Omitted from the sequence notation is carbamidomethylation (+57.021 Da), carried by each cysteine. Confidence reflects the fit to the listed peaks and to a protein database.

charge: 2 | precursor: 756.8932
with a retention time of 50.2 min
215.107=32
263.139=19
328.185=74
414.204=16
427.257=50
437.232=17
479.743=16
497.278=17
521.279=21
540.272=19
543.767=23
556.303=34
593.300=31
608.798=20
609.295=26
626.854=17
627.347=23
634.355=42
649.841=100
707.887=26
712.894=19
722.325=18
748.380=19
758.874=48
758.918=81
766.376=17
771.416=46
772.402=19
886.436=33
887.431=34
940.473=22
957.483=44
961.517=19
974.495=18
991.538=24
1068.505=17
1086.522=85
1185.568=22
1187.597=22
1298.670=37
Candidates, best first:
1. DVLVEADHTWTVK (prob. 99%)
Modified residues: none
Molecular formula: C68H105N17O22
Theoretical neutral mass: 1511.7620 Da
Precursor mass error: +6.5 ppm
Matched intensity: 59%
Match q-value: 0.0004
Neutral mass: 1511.772 Da
Residues whose order the peaks leave open: D1-V2, T9-K13
Fragment ions:
215.11  b2
328.19  b3
427.26  b4
543.77  y9++
556.30  b5
593.30  y10++
627.35  b6
634.36  y5
649.84  y11++
748.38  precursor-NH3++
771.42  y6
886.44  y7
887.43  y7 isotope
957.48  y8
1068.51  y9-H2O
1086.52  y9
1185.57  y10
1298.67  y11

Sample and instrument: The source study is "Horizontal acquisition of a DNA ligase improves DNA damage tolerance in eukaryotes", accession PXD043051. Taxon: Adineta vaga. Digestion protease: trypsin. Acquisition instrument: timsTOF Pro.